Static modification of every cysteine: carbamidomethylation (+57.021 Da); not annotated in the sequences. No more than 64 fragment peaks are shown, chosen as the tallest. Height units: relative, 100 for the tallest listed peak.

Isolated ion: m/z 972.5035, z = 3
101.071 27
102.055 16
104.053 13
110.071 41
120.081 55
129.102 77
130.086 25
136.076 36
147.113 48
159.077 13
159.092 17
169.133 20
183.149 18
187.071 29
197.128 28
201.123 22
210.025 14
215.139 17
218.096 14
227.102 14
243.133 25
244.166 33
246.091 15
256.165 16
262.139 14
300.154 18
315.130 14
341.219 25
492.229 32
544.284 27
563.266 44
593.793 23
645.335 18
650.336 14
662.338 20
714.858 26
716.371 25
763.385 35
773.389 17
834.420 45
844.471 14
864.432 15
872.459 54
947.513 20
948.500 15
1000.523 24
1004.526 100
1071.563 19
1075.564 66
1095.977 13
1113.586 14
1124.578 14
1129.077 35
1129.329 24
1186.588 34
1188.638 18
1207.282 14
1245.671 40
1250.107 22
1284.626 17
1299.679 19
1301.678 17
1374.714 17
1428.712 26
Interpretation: RSNSVTAGVQADLELEGLAGLATVATEDK - very high, 99%
Modified residues: none
Formula: C122H207N35O47
Theoretical neutral mass: 2914.4884 Da
Mass error: +0.1 ppm
Share of listed intensity explained: 67%
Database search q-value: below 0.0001
Protein: Disks large-associated protein 3 (DLGAP3, O95886)
Location: 673-701
Organism: Homo sapiens
Neutral mass: 2914.489 Da
Identified fragments: immonium Q 101.071, immonium E 102.055, y1-H2O 129.102, y1-NH3 130.086, y1 147.113, AD-CO internal 159.077, AD internal 187.071, VT internal 201.123, LE-CO internal 215.139, LE internal 243.133, y2 262.139, ADL internal 300.154, QAD internal 315.130, y4 492.229, b5 544.284, y5 563.266, b12++ 593.793, b6 645.335, b13++ 650.336, y6 662.338, b14++ 714.858, b7 716.371, y7 763.385, b8 773.389, y8 834.420, b17++ 864.432, b9 872.459, y9 947.513, b10 1000.523, y10 1004.526, b11 1071.563, y11 1075.564, b12 1186.588, y12 1188.638, y13 1245.671, b13 1299.679, y14 1374.714, b14 1428.712

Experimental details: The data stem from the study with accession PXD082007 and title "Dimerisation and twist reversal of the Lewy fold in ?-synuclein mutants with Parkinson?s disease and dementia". Derived from Homo sapiens. Sample conditions: material: brain; extract: sarkosyl-insoluble fraction; clinical group: Parkinson's disease; method: label-free LC-MS/MS, Q Exactive Plus. Digestion of the proteins employed trypsin. The fragmentation method was HCD.